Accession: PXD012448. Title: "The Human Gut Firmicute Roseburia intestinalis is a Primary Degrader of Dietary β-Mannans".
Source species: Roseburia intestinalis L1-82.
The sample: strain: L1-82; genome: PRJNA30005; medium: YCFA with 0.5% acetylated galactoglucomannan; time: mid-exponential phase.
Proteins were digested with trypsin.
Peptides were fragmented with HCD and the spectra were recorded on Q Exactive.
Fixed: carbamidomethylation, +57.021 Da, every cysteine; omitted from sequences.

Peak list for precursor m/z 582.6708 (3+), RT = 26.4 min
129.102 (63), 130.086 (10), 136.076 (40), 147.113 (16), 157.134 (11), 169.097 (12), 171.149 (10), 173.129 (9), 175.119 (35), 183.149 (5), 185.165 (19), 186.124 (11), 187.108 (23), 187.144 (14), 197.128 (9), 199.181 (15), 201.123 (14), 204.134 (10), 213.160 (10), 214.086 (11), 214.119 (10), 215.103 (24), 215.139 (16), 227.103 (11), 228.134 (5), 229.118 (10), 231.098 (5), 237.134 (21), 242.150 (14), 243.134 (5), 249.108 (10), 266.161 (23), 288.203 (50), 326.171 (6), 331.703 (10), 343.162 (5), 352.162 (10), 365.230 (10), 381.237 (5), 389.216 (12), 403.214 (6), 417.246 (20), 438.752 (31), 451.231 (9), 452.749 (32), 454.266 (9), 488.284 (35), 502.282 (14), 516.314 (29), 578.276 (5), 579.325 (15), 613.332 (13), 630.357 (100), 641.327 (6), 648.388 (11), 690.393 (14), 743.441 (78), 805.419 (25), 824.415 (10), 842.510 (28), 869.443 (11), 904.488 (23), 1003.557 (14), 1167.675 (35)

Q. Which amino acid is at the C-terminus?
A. Residue: arginine (R).

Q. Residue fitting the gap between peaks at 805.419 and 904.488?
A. Gap: 99.069 | Match: valine (V) | Residue mass: 99.068

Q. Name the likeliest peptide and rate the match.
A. VDVHKPEVVINVEIR [0.99]

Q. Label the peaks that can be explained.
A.
175.12	y1
185.17	VI-CO internal
186.12	NV-CO internal
187.11	a2
201.12	EV-CO internal
213.16	VI internal
214.12	NV internal
215.10	b2
215.14	EI-CO internal
227.10	PE internal
228.13	IN internal
229.12	EV internal
237.13	VH internal
243.13	EI internal
266.16	HK internal
288.20	y2
326.17	PEV internal
343.16	NVE internal
352.16	DVH internal
365.23	VHK internal
403.21	b7^2
417.25	y3
451.23	b4
452.75	b8^2
454.27	KPEV internal
502.28	b9^2
516.31	y4
579.33	b5
613.33	y5-NH3
630.36	y5
648.39	y11^2
743.44	y6
805.42	b7
842.51	y7
904.49	b8
1003.56	b9
1167.68	y10

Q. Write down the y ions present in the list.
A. y1, y2, y3, y4, y5, y6, y7, y10 and y11.